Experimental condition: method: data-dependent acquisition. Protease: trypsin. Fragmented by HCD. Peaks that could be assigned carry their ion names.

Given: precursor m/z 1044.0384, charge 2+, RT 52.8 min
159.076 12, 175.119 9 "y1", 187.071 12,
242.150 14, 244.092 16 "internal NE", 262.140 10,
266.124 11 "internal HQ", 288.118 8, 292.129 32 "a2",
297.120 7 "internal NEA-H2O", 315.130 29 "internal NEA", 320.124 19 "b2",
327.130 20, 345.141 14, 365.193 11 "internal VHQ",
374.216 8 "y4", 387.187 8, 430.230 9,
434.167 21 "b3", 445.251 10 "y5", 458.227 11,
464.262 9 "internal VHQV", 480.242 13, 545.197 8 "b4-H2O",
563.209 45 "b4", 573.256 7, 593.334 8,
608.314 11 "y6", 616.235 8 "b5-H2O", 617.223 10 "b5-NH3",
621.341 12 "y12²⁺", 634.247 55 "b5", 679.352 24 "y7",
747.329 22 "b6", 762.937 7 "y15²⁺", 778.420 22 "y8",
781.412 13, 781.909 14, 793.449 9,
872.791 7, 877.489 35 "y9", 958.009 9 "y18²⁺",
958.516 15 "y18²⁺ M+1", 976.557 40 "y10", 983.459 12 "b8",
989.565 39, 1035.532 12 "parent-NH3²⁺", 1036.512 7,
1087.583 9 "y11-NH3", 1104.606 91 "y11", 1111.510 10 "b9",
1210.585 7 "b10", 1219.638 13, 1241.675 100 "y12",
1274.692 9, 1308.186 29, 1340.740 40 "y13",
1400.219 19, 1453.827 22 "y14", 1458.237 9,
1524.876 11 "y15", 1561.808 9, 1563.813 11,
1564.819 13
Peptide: [Carbamidomethyl]-DFNEALVHQVVVAYAAGAR - about even, 55% / D[Carbamidomethyl]FNEALVHQVVVAYAAGAR - less likely, 35%